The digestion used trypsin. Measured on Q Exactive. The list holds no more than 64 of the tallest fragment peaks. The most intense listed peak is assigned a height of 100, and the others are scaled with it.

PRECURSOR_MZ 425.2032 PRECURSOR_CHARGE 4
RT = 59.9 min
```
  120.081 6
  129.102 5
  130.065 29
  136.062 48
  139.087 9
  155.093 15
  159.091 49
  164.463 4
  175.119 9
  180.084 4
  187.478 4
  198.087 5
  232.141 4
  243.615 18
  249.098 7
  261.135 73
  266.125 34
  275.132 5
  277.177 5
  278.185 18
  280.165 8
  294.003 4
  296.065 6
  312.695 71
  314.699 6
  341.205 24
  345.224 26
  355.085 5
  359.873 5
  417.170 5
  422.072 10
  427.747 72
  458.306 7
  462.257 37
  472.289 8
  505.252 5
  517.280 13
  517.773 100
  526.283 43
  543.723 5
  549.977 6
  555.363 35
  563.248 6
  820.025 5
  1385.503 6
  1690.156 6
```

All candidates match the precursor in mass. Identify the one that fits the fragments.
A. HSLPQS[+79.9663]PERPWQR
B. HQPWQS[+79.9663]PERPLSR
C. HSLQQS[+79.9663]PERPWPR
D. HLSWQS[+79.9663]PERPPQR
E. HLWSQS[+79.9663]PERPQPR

B, namely HQPWQS[+79.9663]PERPLSR.

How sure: 99%
What each peak is: [(175.119, "y1 +R"), (472.289, "y4 +PLS"), (314.699, "y5++ +R"), (427.747, "y7++ +PE"), (266.125, "b2 +HQ"), (275.132, "b4++ +PW"), (462.257, "y8-H3PO4++"), (526.283, "y9-H3PO4++"), (249.098, "b2-NH3"), (159.091, "imm W")]